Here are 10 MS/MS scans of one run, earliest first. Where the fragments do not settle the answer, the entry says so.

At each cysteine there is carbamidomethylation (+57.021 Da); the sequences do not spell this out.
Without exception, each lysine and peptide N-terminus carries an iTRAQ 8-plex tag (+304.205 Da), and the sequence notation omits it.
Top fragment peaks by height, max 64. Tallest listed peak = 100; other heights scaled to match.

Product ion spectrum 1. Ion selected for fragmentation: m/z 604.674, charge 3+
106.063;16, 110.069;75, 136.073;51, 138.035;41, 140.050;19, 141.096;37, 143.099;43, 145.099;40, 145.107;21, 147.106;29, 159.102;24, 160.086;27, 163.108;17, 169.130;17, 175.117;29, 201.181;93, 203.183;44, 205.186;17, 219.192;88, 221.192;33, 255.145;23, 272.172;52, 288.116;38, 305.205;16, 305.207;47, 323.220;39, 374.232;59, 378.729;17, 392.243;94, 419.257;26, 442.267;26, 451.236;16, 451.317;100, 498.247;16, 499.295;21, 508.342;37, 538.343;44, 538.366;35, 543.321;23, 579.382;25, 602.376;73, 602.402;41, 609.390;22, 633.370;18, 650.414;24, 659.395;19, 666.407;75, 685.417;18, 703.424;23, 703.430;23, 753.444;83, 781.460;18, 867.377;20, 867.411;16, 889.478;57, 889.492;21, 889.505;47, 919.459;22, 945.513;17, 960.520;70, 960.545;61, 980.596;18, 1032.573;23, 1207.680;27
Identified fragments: y1 at 451.317; y2 at 538.343; y3 at 609.390; y4 at 666.407; y5 at 753.444; b1 at 392.243; b3 at 602.376; b4 at 703.430; b6 at 889.492; b7 at 960.520; b4-H2O at 685.417; int TAD at 288.116
Best match: SPITADAVSGASK
Chance of being right: 99%
Other possibilities: none found
Calculated monoisotopic mass: 1811.0250 Da | Measured neutral mass: 1811.000 Da

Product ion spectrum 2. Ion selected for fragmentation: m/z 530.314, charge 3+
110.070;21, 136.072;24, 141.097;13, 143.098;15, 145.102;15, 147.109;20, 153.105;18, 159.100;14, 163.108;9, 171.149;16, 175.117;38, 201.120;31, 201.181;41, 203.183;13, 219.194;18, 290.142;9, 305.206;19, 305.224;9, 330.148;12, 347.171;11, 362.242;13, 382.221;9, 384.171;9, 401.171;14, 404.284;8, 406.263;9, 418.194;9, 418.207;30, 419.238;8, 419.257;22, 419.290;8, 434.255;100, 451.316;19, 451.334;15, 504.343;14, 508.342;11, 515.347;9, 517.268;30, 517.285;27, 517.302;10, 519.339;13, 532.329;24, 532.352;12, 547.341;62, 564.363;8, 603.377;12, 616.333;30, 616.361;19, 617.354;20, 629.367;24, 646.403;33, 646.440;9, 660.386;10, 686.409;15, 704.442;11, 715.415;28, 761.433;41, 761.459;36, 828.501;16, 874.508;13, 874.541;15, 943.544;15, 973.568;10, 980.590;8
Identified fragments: y1 at 175.117; y2 at 290.142; y3 at 347.171; y4 at 418.207; y5 at 517.268; y6 at 616.333; y7 at 715.415; y8 at 828.501; b1 at 434.255; b2 at 547.341; b3 at 646.403; y4-NH3 at 401.171; a1 at 406.263; a2 at 519.339
Best match: ELVNLVVVAGDR isolated at M+1
Chance of being right: 90%
Other possibilities: AGRVDAVVVGADR 5%
Different peptides fit this precursor.
Calculated monoisotopic mass: 1586.9299 Da | Measured neutral mass: 1587.920 Da (M+1 peak)

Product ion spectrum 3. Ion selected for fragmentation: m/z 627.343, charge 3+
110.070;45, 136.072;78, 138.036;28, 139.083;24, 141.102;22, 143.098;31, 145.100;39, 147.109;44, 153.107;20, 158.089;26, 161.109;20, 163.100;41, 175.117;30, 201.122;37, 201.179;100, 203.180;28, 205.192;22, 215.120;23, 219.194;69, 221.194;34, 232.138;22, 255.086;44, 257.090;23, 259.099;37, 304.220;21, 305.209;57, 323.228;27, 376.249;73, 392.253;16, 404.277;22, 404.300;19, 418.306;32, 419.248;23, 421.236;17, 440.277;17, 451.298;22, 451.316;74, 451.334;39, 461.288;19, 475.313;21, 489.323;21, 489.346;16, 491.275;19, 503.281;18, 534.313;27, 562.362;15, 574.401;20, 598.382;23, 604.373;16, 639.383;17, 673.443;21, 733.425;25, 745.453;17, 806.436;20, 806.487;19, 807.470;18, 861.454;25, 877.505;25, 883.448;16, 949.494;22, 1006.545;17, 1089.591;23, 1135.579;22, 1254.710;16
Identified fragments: y1 at 451.316; y2 at 598.382; y3 at 745.453; b1 at 376.249; b6 at 877.505; b7 at 1006.545; b8 at 1135.579; intact tag at 305.209
Best match: ALTTDAEEFFK
Chance of being right: 90%
Other possibilities: none found
Calculated monoisotopic mass: 1879.0189 Da | Measured neutral mass: 1879.007 Da

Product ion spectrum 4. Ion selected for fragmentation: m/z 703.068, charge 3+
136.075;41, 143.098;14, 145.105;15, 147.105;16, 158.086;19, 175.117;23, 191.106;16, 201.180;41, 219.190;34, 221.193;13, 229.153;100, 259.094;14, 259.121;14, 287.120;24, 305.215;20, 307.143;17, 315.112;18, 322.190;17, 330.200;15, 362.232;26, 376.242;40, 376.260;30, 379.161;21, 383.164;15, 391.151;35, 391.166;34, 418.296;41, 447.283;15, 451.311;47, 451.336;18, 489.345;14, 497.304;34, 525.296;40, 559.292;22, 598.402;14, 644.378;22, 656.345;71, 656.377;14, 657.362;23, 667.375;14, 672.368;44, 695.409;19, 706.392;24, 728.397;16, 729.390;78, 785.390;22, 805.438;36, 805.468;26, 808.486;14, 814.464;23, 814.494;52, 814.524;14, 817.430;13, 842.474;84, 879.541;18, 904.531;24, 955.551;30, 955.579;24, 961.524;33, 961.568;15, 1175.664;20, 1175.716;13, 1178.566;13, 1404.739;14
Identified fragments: y1 at 451.311; b1 at 376.242; b5 at 814.494; Y immonium at 136.075; intact tag at 305.215
Best match: APLIDVTQFGYFK
Chance of being right: 55%
Other possibilities: none found
Measured neutral mass: 2106.182 Da

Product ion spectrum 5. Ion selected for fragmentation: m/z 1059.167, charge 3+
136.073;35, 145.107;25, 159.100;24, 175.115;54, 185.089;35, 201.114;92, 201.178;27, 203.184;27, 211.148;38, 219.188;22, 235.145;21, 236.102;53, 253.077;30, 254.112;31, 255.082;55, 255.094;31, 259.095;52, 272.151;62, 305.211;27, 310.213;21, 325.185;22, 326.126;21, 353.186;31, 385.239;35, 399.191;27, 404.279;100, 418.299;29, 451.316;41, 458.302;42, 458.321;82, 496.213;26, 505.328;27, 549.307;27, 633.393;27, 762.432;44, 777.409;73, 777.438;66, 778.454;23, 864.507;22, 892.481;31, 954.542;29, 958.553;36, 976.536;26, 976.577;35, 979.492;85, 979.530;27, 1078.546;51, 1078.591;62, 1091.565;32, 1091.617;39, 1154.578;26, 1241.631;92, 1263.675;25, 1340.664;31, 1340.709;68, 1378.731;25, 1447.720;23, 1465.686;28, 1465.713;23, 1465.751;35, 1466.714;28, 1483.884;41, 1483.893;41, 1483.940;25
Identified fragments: y4 at 458.302; y7 at 777.438; y9 at 979.492; y10 at 1078.546; y11 at 1241.631; y12 at 1340.664; b1 at 404.279; b2 at 505.328; b3 at 633.393; b4 at 762.432; b6 at 976.577; b11 at 1465.686; b6-H2O at 958.553; Y immonium at 136.073; intact tag at 305.211
Best match: VTQETLDGDDSPSSVVYVSDGFDAVLR
Chance of being right: 90%
Other possibilities: none found
Calculated monoisotopic mass: 3174.5511 Da | Measured neutral mass: 3174.479 Da

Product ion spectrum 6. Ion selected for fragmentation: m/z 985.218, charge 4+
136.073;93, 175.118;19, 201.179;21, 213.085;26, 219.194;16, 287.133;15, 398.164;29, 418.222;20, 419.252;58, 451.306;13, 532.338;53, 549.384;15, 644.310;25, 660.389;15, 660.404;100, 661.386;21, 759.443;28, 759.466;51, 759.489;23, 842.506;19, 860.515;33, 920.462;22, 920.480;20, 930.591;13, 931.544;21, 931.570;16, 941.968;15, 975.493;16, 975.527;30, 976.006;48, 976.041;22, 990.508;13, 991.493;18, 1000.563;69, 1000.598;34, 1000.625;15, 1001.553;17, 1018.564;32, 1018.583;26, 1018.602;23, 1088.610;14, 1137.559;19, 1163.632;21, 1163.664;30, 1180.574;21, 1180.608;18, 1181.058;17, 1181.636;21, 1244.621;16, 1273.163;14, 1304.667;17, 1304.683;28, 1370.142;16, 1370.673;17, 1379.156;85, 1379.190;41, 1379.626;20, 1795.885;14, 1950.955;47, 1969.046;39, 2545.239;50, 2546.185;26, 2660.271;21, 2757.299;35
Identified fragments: y1 at 175.118; y3 at 418.222; y5 at 644.310; y7 at 920.462; y10 at 1304.667; y14 at 1795.885; y15^2 at 941.968; y16^2 at 991.493; y19^2 at 1180.574; y20^2 at 1244.621; y21 at 2545.239; y22 at 2660.271; y23 at 2757.299; y23^2 at 1379.156; b1 at 419.252; b2 at 532.338; b3 at 660.404; b4 at 759.466; b5 at 860.515; b6 at 931.544; b7 at 1018.583; b8 at 1181.636; y23-H2O^2 at 1370.142; b5-H2O at 842.506; b7-H2O at 1000.563; b7-NH3 at 1001.553; b8-H2O at 1163.632; int PD at 213.085; Y immonium at 136.073
Best match: NLQVTASYPDGQSYQVSYNVDLRDYLPEWGR
Chance of being right: 99%
Other possibilities: none found
Calculated monoisotopic mass: 3936.9225 Da | Measured neutral mass: 3936.843 Da

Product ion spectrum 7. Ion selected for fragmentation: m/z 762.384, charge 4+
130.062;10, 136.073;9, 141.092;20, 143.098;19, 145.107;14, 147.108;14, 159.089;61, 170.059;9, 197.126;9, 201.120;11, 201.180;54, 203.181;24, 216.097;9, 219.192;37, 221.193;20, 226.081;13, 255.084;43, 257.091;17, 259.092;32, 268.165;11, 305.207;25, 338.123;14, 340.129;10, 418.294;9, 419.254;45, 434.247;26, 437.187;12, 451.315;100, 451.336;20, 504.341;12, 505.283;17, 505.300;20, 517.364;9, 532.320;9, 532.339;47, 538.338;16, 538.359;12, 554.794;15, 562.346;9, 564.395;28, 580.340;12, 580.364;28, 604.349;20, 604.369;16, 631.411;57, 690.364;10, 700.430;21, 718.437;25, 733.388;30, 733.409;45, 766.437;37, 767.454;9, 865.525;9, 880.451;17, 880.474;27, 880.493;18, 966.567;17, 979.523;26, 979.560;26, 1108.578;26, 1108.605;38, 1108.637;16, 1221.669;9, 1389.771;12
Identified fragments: y1 at 451.315; y2 at 564.395; b1 at 434.247; b2 at 505.300; b3 at 604.369; b4 at 733.409; b5 at 880.474; b6 at 979.523; W immonium at 159.089
Best match: EAVEFVTMQNDDELWEELIK
Chance of being right: 90%
Other possibilities: none found
Calculated monoisotopic mass: 3045.5466 Da | Measured neutral mass: 3045.507 Da
Probable co-eluting peptide: NIVSFNELVSLWEK/3 at m/z 762.75, with b2 at 532.339; b3 at 631.411; b4 at 718.437; y3 at 766.437; b8 at 1221.669

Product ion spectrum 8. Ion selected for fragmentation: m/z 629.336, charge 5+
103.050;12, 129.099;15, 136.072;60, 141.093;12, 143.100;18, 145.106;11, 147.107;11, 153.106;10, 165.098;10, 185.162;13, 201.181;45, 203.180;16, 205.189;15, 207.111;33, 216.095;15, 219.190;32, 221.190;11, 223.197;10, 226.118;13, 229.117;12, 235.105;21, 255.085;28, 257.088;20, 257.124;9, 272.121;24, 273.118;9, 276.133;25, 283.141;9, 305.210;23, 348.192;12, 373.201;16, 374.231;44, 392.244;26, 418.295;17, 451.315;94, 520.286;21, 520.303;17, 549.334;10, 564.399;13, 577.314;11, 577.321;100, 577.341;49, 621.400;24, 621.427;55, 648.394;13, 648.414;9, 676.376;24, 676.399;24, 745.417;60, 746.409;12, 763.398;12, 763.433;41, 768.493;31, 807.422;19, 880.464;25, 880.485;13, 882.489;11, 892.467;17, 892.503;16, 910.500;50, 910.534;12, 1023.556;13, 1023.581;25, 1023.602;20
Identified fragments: y1 at 451.315; y2 at 564.399; y3 at 621.427; y4 at 768.493; b1 at 392.244; b2 at 520.303; b3 at 577.321; b4 at 676.399; b5 at 763.433; b6 at 910.500; b7 at 1023.581; b5-H2O at 745.417; b5-NH3 at 746.409; b6-H2O at 892.467; a3 at 549.334; a4 at 648.394; int QGA at 257.124; int SQG at 273.118; int GAF at 276.133; int SFL at 348.192
Best match: SQGVSFLVGDVEASQGAFQYFGLK
Chance of being right: 90%
Other possibilities: none found
Calculated monoisotopic mass: 3141.6596 Da | Measured neutral mass: 3141.644 Da

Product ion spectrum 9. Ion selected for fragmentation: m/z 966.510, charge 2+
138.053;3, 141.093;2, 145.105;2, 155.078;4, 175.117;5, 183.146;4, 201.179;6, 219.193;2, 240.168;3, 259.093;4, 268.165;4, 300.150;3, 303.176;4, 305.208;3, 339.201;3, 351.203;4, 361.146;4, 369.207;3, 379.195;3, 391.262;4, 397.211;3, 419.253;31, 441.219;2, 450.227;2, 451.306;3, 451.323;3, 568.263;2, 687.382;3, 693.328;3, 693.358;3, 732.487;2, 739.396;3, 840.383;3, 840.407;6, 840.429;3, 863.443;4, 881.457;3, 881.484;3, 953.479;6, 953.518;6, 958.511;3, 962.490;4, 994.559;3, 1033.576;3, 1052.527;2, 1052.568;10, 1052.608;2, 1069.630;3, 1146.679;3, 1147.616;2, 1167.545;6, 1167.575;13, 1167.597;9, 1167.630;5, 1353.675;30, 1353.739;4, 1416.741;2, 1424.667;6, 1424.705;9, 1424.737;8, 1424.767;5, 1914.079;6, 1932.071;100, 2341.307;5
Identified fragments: y1 at 175.117; y7 at 863.443; y8 at 962.490; y13 at 1416.741; b1 at 419.253; b4 at 687.382; b8 at 1069.630; b7-NH3 at 953.518; b8-NH3 at 1052.608; a1 at 391.262
Best match: NPGNVLAVMEELVSR
Chance of being right: 90%
Other possibilities: none found
Calculated monoisotopic mass: 1931.0453 Da | Measured neutral mass: 1931.005 Da

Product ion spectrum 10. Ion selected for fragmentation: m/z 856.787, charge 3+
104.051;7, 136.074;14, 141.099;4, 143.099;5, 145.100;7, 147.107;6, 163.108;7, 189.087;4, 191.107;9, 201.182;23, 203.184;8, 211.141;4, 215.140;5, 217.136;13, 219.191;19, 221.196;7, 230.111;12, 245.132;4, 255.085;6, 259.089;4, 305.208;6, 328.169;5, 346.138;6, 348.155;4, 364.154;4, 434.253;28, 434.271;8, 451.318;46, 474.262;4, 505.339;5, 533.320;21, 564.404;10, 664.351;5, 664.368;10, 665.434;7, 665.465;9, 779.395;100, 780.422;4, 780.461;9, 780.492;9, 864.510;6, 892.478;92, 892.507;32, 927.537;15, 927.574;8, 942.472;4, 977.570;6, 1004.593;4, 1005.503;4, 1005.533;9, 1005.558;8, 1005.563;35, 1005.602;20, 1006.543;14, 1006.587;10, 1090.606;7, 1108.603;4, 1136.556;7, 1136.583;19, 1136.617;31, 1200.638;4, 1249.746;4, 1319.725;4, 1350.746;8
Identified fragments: y1 at 451.318; y2 at 564.404; y4 at 780.492; y5 at 927.537; y6 at 1090.606; y8 at 1319.725; b1 at 434.253; b2 at 533.320; b3 at 664.368; b4 at 779.395; b5 at 892.478; b6 at 1005.558; b7 at 1136.583; b9 at 1350.746; y7-H2O at 1200.638; a6 at 977.570; a7 at 1108.603; int IT at 215.140; int IM-CO at 217.136; int IM at 245.132; int FDT-H2O at 346.138; int FDT at 364.154; M immonium at 104.051; Y immonium at 136.074
Best match: EVMDLIMITQYFDTIK
Chance of being right: 99%
Other possibilities: none found
Calculated monoisotopic mass: 2567.3840 Da | Measured neutral mass: 2567.339 Da

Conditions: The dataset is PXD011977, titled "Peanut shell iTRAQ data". Species: Arachis hypogaea. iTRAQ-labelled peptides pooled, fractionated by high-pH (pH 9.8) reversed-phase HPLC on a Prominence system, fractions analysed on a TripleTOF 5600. Proteolytic enzyme: trypsin. Instrument used: TripleTOF 5600.